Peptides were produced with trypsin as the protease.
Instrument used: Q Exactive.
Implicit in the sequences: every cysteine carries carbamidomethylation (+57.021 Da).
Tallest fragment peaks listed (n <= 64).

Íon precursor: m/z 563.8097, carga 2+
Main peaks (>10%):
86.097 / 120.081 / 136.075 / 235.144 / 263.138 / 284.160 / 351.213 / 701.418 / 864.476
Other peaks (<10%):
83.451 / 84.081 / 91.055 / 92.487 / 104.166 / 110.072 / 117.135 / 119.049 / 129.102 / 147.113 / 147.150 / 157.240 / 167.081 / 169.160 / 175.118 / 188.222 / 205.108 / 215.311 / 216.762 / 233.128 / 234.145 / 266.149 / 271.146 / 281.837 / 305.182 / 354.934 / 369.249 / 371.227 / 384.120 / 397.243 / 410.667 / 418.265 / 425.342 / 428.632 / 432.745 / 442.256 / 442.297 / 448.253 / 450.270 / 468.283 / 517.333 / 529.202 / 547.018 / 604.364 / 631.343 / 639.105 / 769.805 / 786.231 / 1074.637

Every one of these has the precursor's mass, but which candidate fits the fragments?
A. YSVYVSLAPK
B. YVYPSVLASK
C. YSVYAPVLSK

The answer is B.

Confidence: 0.99
Ions assigned:
147.11  y1
234.15  y2
305.18  y3
418.27  y4
517.33  y5
604.36  y6
701.42  y7
351.21  y7++
864.48  y8
432.75  y8++
263.14  b2
129.10  y1-H2O
235.14  a2
266.15  int PSV-H2O
284.16  int PSV
371.23  int SVLA
397.24  int PSVL
468.28  int PSVLA
84.08  immonium K-NH3
86.10  immonium L/I
136.08  immonium Y